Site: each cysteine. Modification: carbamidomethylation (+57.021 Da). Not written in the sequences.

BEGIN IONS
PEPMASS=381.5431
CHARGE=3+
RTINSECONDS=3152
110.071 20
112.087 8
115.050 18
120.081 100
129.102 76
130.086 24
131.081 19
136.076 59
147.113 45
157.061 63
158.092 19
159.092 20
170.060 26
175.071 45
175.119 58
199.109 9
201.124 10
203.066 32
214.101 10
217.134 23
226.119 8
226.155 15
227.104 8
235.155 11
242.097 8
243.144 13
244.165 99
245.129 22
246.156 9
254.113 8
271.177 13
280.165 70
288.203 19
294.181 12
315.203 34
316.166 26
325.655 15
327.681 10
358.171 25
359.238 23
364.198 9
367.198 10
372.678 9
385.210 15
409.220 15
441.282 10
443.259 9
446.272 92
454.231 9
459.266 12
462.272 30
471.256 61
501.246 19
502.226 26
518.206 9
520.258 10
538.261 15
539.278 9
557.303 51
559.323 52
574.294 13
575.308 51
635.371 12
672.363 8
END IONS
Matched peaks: imm(R-NH3) = 112.087, y_1-NH3 = 158.092, y_1 = 175.119, b_2-NH3 = 226.119, b_2 = 243.144, y_2-NH3 = 271.177, y_2 = 288.203, y_6-H2O²⁺ = 327.681, b_3 = 358.171, y_3 = 359.238, a_4 = 443.259, y_4 = 446.272, b_4-NH3 = 454.231, b_4 = 471.256, y_5-H2O = 557.303, y_5 = 575.308, y_6 = 672.363
First choice: NKDLPESALR (confidence 99%)
Modified residues: none | Molecular formula: C48H83N15O17 | From protein: Bifunctional purine biosynthesis protein ATIC (Atic, Q9CWJ9) | Measured neutral mass: 1141.607 Da | Residues whose order the peaks leave open: N1-K2

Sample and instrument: organism=Mus musculus. The peptides come from proteins digested with trypsin. Instrument: Orbitrap Exploris 480 (fragmentation by HCD).